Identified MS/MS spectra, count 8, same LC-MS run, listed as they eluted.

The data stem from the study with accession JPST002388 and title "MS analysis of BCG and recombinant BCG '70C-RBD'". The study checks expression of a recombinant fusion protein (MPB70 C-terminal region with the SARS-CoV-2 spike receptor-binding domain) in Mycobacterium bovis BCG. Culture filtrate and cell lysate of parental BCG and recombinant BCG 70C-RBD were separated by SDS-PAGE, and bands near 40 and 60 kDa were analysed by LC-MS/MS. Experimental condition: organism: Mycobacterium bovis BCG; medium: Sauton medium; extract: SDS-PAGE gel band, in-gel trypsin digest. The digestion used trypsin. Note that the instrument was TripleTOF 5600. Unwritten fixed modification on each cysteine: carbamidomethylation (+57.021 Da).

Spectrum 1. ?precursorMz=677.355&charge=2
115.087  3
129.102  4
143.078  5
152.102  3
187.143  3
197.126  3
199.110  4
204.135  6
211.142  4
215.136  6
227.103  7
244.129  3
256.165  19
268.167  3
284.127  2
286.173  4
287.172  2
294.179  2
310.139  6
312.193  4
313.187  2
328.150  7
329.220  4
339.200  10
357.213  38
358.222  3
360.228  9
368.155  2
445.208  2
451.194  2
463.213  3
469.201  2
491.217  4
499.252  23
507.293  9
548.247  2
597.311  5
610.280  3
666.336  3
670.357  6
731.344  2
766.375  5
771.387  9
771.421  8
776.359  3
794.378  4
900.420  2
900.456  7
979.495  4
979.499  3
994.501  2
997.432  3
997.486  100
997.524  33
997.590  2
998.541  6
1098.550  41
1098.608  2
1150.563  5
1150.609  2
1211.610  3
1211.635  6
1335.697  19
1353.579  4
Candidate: AALTPETYFGVGK [99%]
Mods: none | Share of listed intensity explained: 68% | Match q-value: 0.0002 | Precursor neutral mass: 1352.695 Da | Residues whose order the peaks leave open: E6-T7, G10-V11, G12-K13
What each peak is:
115.087  3 a2
129.102  4 y1-H2O
143.078  5 n/a
152.102  3 n/a
187.143  3 n/a
197.126  3 n/a
199.110  4 internal TP
204.135  6 y2
211.142  4 n/a
215.136  6 n/a
227.103  7 internal PE
244.129  3 n/a
256.165  19 b3
268.167  3 n/a
284.127  2 n/a
286.173  4 y3-NH3
287.172  2 n/a
294.179  2 internal LTP-H2O
310.139  6 internal TPE-H2O
312.193  4 internal LTP
313.187  2 n/a
328.150  7 internal TPE
329.220  4 a4
339.200  10 b4-H2O
357.213  38 b4
358.222  3 n/a
360.228  9 y4
368.155  2 n/a
445.208  2 n/a
451.194  2 n/a
463.213  3 n/a
469.201  2 n/a
491.217  4 internal PETY
499.252  23 y9²⁺
507.293  9 y5
548.247  2 n/a
597.311  5 y11-H2O²⁺
610.280  3 n/a
666.336  3 b7-H2O
670.357  6 y6
731.344  2 n/a
766.375  5 n/a
771.387  9 n/a
771.421  8 n/a
776.359  3 n/a
794.378  4 n/a
900.420  2 n/a
900.456  7 y8
979.495  4 y9-H2O
979.499  3 n/a
994.501  2 b9
997.432  3 n/a
997.486  100 y9
997.524  33 n/a
997.590  2 n/a
998.541  6 n/a
1098.550  41 y10
1098.608  2 n/a
1150.563  5 b11
1150.609  2 n/a
1211.610  3 n/a
1211.635  6 y11
1335.697  19 n/a
1353.579  4 n/a

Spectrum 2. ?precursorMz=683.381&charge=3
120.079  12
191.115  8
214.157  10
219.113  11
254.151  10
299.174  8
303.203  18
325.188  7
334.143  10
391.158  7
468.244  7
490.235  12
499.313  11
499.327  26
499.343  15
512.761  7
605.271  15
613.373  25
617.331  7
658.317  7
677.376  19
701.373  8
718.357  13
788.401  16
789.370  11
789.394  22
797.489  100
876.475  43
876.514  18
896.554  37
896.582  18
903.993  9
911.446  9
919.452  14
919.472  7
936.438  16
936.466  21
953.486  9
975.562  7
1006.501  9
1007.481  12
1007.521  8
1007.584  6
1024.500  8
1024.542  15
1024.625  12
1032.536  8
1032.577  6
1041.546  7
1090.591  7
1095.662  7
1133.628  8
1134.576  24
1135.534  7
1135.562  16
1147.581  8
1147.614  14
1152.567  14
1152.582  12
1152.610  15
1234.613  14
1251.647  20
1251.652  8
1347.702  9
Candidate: QIDGAHIAFAQVIANPVGVK [90%]
Mods: none | Share of listed intensity explained: 60% | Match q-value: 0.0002 | Precursor neutral mass: 2047.121 Da | Residues whose order the peaks leave open: Q1-I2, D3-F9, I13-A14, P16-V17, G18-K20
What each peak is:
120.079  12 F immonium
191.115  8 n/a
214.157  10 a2
219.113  11 internal AF
254.151  10 internal PVG
299.174  8 internal AQV
303.203  18 y3
325.188  7 n/a
334.143  10 n/a
391.158  7 n/a
468.244  7 b9-H2O²⁺
490.235  12 n/a
499.313  11 n/a
499.327  26 y5
499.343  15 n/a
512.761  7 b10²⁺
605.271  15 b6-NH3
613.373  25 y6
617.331  7 b12-H2O²⁺
658.317  7 n/a
677.376  19 p-H2O³⁺
701.373  8 n/a
718.357  13 b7-NH3
788.401  16 b8-H2O
789.370  11 n/a
789.394  22 b8-NH3
797.489  100 y8
876.475  43 n/a
876.514  18 n/a
896.554  37 y9
896.582  18 n/a
903.993  9 y18²⁺
911.446  9 n/a
919.452  14 n/a
919.472  7 n/a
936.438  16 n/a
936.466  21 b9-NH3
953.486  9 b9
975.562  7 n/a
1006.501  9 b10-H2O
1007.481  12 b10-NH3
1007.521  8 n/a
1007.584  6 y10-NH3
1024.500  8 n/a
1024.542  15 n/a
1024.625  12 y10
1032.536  8 n/a
1032.577  6 n/a
1041.546  7 n/a
1090.591  7 n/a
1095.662  7 y11
1133.628  8 n/a
1134.576  24 b11-H2O
1135.534  7 n/a
1135.562  16 b11-NH3
1147.581  8 n/a
1147.614  14 n/a
1152.567  14 n/a
1152.582  12 b11
1152.610  15 n/a
1234.613  14 b12-NH3
1251.647  20 b12
1251.652  8 n/a
1347.702  9 b13-NH3

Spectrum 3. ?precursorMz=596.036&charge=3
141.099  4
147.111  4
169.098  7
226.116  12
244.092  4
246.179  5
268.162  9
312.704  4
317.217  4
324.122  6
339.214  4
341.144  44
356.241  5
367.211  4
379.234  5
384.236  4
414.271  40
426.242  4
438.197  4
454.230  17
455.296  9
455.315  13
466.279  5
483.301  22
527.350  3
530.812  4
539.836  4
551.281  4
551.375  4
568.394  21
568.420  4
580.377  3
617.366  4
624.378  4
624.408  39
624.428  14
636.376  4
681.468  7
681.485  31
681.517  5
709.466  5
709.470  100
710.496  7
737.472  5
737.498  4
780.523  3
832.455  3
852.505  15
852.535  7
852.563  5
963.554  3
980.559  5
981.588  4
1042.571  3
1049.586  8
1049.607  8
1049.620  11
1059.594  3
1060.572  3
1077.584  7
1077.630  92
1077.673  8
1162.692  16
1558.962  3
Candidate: RGGIVILPQDLPIPAVK [99%]
Mods: none | Share of listed intensity explained: 66% | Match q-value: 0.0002 | Precursor neutral mass: 1785.086 Da | Residues whose order the peaks leave open: R1-I4
What each peak is:
141.099  4 n/a
147.111  4 y1
169.098  7 internal PA
226.116  12 internal PQ
244.092  4 internal QD
246.179  5 y2
268.162  9 n/a
312.704  4 y6²⁺
317.217  4 y3
324.122  6 n/a
339.214  4 n/a
341.144  44 internal PQD
356.241  5 a4
367.211  4 b4-NH3
379.234  5 internal PIPA
384.236  4 b4
414.271  40 y4
426.242  4 n/a
438.197  4 n/a
454.230  17 internal LPQD
455.296  9 n/a
455.315  13 n/a
466.279  5 b5-NH3
483.301  22 b5
527.350  3 y5
530.812  4 y10-NH3²⁺
539.836  4 n/a
551.281  4 internal PQDLP
551.375  4 n/a
568.394  21 n/a
568.420  4 n/a
580.377  3 n/a
617.366  4 n/a
624.378  4 n/a
624.408  39 y6
624.428  14 n/a
636.376  4 n/a
681.468  7 n/a
681.485  31 n/a
681.517  5 n/a
709.466  5 n/a
709.470  100 b7
710.496  7 n/a
737.472  5 n/a
737.498  4 y7
780.523  3 n/a
832.455  3 n/a
852.505  15 y8
852.535  7 n/a
852.563  5 n/a
963.554  3 y9-NH3
980.559  5 y9
981.588  4 n/a
1042.571  3 n/a
1049.586  8 n/a
1049.607  8 b10
1049.620  11 n/a
1059.594  3 n/a
1060.572  3 n/a
1077.584  7 n/a
1077.630  92 y10
1077.673  8 n/a
1162.692  16 b11
1558.962  3 n/a

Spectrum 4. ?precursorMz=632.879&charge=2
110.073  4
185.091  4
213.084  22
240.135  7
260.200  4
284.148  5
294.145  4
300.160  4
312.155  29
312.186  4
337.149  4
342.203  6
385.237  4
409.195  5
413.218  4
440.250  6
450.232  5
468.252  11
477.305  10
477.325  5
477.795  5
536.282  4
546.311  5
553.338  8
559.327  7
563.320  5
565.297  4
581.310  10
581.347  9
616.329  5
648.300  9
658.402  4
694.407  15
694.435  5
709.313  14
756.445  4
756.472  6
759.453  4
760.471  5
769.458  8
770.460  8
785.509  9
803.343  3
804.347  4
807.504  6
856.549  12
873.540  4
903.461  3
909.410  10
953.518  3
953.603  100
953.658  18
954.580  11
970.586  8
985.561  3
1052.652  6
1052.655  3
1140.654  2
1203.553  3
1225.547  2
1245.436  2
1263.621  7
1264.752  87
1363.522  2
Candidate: DPVPAADLLILK [90%]
Mods: none | Share of listed intensity explained: 52% | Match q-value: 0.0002 | Precursor neutral mass: 1263.743 Da | Residues whose order the peaks leave open: D1-P2, A6-I10, L11-K12
What each peak is:
110.073  4 n/a
185.091  4 a2
213.084  22 b2
240.135  7 internal PAA
260.200  4 y2
284.148  5 n/a
294.145  4 b3-H2O
300.160  4 n/a
312.155  29 b3
312.186  4 n/a
337.149  4 n/a
342.203  6 internal DLL
385.237  4 n/a
409.195  5 n/a
413.218  4 n/a
440.250  6 n/a
450.232  5 n/a
468.252  11 n/a
477.305  10 y9²⁺
477.325  5 n/a
477.795  5 n/a
536.282  4 n/a
546.311  5 n/a
553.338  8 n/a
559.327  7 n/a
563.320  5 n/a
565.297  4 n/a
581.310  10 n/a
581.347  9 n/a
616.329  5 n/a
648.300  9 b7-H2O
658.402  4 n/a
694.407  15 n/a
694.435  5 n/a
709.313  14 n/a
756.445  4 n/a
756.472  6 n/a
759.453  4 n/a
760.471  5 n/a
769.458  8 n/a
770.460  8 n/a
785.509  9 y7
803.343  3 n/a
804.347  4 n/a
807.504  6 n/a
856.549  12 y8
873.540  4 n/a
903.461  3 n/a
909.410  10 n/a
953.518  3 n/a
953.603  100 y9
953.658  18 n/a
954.580  11 n/a
970.586  8 n/a
985.561  3 n/a
1052.652  6 n/a
1052.655  3 y10
1140.654  2 n/a
1203.553  3 n/a
1225.547  2 n/a
1245.436  2 n/a
1263.621  7 n/a
1264.752  87 p
1363.522  2 n/a

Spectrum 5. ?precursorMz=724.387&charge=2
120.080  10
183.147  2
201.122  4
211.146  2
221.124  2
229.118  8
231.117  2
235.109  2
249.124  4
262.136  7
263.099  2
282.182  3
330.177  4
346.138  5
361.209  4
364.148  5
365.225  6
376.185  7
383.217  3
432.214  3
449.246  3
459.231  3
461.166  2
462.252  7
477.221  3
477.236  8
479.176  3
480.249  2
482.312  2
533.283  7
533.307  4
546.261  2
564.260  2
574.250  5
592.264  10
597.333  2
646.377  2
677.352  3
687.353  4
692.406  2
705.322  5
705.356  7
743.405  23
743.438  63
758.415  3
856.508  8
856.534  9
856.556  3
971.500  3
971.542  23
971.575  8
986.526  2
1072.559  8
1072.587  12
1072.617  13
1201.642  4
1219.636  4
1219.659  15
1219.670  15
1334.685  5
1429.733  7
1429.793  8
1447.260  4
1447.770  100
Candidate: LDFTDLPLATVDK [99%]
Mods: none | Share of listed intensity explained: 67% | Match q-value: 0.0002 | Precursor neutral mass: 1446.759 Da | Residues whose order the peaks leave open: D12-K13
What each peak is:
120.080  10 F immonium
183.147  2 n/a
201.122  4 a2
211.146  2 internal LP
221.124  2 n/a
229.118  8 b2
231.117  2 n/a
235.109  2 n/a
249.124  4 internal FT
262.136  7 y2
263.099  2 n/a
282.182  3 internal PLA
330.177  4 n/a
346.138  5 internal DFT-H2O
361.209  4 y3
364.148  5 internal DFT
365.225  6 n/a
376.185  7 b3
383.217  3 n/a
432.214  3 n/a
449.246  3 n/a
459.231  3 b4-H2O
461.166  2 n/a
462.252  7 y4
477.221  3 n/a
477.236  8 b4
479.176  3 internal DFTD
480.249  2 n/a
482.312  2 n/a
533.283  7 y5
533.307  4 n/a
546.261  2 n/a
564.260  2 n/a
574.250  5 b5-H2O
592.264  10 b5
597.333  2 n/a
646.377  2 y6
677.352  3 a6
687.353  4 n/a
692.406  2 n/a
705.322  5 n/a
705.356  7 b6
743.405  23 n/a
743.438  63 y7
758.415  3 n/a
856.508  8 y8
856.534  9 n/a
856.556  3 n/a
971.500  3 n/a
971.542  23 y9
971.575  8 n/a
986.526  2 b9
1072.559  8 n/a
1072.587  12 y10
1072.617  13 n/a
1201.642  4 y11-H2O
1219.636  4 n/a
1219.659  15 y11
1219.670  15 n/a
1334.685  5 y12
1429.733  7 n/a
1429.793  8 n/a
1447.260  4 n/a
1447.770  100 p

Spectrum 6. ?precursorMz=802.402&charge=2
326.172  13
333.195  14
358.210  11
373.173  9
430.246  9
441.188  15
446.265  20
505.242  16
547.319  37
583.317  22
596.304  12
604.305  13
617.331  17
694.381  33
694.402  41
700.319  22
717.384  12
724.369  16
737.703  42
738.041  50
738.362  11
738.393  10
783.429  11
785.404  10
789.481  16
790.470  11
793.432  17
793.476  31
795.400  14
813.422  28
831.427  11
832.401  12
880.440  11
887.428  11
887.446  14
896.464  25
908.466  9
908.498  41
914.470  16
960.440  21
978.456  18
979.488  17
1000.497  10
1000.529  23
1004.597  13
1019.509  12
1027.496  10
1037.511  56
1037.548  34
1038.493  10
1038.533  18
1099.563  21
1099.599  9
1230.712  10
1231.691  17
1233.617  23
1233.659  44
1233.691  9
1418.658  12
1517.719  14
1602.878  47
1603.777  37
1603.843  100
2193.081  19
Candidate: EFDIVLYGATGFSGK [90%]
Mods: none | Share of listed intensity explained: 8% | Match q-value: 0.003 | Precursor neutral mass: 1602.789 Da | Residues whose order the peaks leave open: E1-I4, G8-A9, T10-K15
What each peak is:
326.172  13 n/a
333.195  14 n/a
358.210  11 n/a
373.173  9 n/a
430.246  9 n/a
441.188  15 n/a
446.265  20 n/a
505.242  16 n/a
547.319  37 n/a
583.317  22 n/a
596.304  12 y6
604.305  13 b5
617.331  17 n/a
694.381  33 n/a
694.402  41 n/a
700.319  22 n/a
717.384  12 b6
724.369  16 y8
737.703  42 n/a
738.041  50 n/a
738.362  11 n/a
738.393  10 n/a
783.429  11 n/a
785.404  10 n/a
789.481  16 n/a
790.470  11 n/a
793.432  17 n/a
793.476  31 n/a
795.400  14 n/a
813.422  28 n/a
831.427  11 n/a
832.401  12 n/a
880.440  11 b7
887.428  11 y9
887.446  14 n/a
896.464  25 n/a
908.466  9 n/a
908.498  41 n/a
914.470  16 n/a
960.440  21 n/a
978.456  18 n/a
979.488  17 n/a
1000.497  10 y10
1000.529  23 n/a
1004.597  13 n/a
1019.509  12 n/a
1027.496  10 n/a
1037.511  56 n/a
1037.548  34 n/a
1038.493  10 n/a
1038.533  18 n/a
1099.563  21 y11
1099.599  9 n/a
1230.712  10 n/a
1231.691  17 n/a
1233.617  23 n/a
1233.659  44 n/a
1233.691  9 n/a
1418.658  12 n/a
1517.719  14 n/a
1602.878  47 n/a
1603.777  37 n/a
1603.843  100 n/a
2193.081  19 n/a

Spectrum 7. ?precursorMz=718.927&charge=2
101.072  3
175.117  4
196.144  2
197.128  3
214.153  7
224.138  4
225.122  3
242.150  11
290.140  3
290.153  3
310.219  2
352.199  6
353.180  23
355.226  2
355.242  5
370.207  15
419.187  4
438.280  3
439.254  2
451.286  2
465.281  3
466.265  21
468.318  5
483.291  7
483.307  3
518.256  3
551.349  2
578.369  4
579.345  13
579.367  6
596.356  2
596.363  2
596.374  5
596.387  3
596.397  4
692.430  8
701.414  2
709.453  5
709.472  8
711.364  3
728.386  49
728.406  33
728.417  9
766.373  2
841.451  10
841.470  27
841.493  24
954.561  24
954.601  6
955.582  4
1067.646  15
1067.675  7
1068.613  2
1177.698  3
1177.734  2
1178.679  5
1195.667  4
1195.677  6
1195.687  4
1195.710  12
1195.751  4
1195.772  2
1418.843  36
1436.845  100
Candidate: QLQLLLPLVEDR [99%]
Mods: none | Share of listed intensity explained: 65% | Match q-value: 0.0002 | Precursor neutral mass: 1435.839 Da | Residues whose order the peaks leave open: Q1-L2, P7-L8, E10-D11
What each peak is:
101.072  3 a1
175.117  4 y1
196.144  2 n/a
197.128  3 n/a
214.153  7 a2
224.138  4 b2-H2O
225.122  3 b2-NH3
242.150  11 b2
290.140  3 n/a
290.153  3 n/a
310.219  2 n/a
352.199  6 b3-H2O
353.180  23 b3-NH3
355.226  2 n/a
355.242  5 n/a
370.207  15 b3
419.187  4 y3
438.280  3 n/a
439.254  2 internal PLVE
451.286  2 n/a
465.281  3 b4-H2O
466.265  21 b4-NH3
468.318  5 internal LQLL
483.291  7 b4
483.307  3 n/a
518.256  3 y4
551.349  2 n/a
578.369  4 b5-H2O
579.345  13 b5-NH3
579.367  6 n/a
596.356  2 n/a
596.363  2 n/a
596.374  5 b5
596.387  3 n/a
596.397  4 n/a
692.430  8 b6-NH3
701.414  2 n/a
709.453  5 b6
709.472  8 n/a
711.364  3 y6-NH3
728.386  49 y6
728.406  33 n/a
728.417  9 n/a
766.373  2 n/a
841.451  10 n/a
841.470  27 y7
841.493  24 n/a
954.561  24 y8
954.601  6 n/a
955.582  4 n/a
1067.646  15 y9
1067.675  7 n/a
1068.613  2 n/a
1177.698  3 y10-H2O
1177.734  2 n/a
1178.679  5 y10-NH3
1195.667  4 n/a
1195.677  6 n/a
1195.687  4 n/a
1195.710  12 y10
1195.751  4 n/a
1195.772  2 n/a
1418.843  36 n/a
1436.845  100 p

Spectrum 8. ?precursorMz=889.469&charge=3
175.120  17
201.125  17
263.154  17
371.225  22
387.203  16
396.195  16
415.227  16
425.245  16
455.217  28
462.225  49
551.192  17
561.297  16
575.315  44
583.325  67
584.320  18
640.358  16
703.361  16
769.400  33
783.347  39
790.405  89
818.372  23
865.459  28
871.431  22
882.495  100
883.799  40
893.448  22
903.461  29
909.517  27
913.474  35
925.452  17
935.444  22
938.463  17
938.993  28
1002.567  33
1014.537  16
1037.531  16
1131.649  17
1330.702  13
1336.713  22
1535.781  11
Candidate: LADVLQELPELDQAEVLSQLGTER [90%]
Mods: none | Share of listed intensity explained: 52% | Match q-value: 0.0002 | Precursor neutral mass: 2665.385 Da | Residues whose order the peaks leave open: L1-Q6, P9-D12, Q13-A14, V16-L17, G21-E23
What each peak is:
175.120  17 y1
201.125  17 internal LS
263.154  17 n/a
371.225  22 n/a
387.203  16 y3-H2O
396.195  16 n/a
415.227  16 n/a
425.245  16 n/a
455.217  28 internal PELD
462.225  49 y4
551.192  17 n/a
561.297  16 n/a
575.315  44 y5
583.325  67 n/a
584.320  18 n/a
640.358  16 b6
703.361  16 y6
769.400  33 b7
783.347  39 n/a
790.405  89 y7
818.372  23 n/a
865.459  28 b8-NH3
871.431  22 n/a
882.495  100 b8
883.799  40 p-NH3³⁺
893.448  22 n/a
903.461  29 n/a
909.517  27 n/a
913.474  35 n/a
925.452  17 n/a
935.444  22 n/a
938.463  17 n/a
938.993  28 n/a
1002.567  33 y9
1014.537  16 n/a
1037.531  16 n/a
1131.649  17 n/a
1330.702  13 y12
1336.713  22 b12
1535.781  11 b14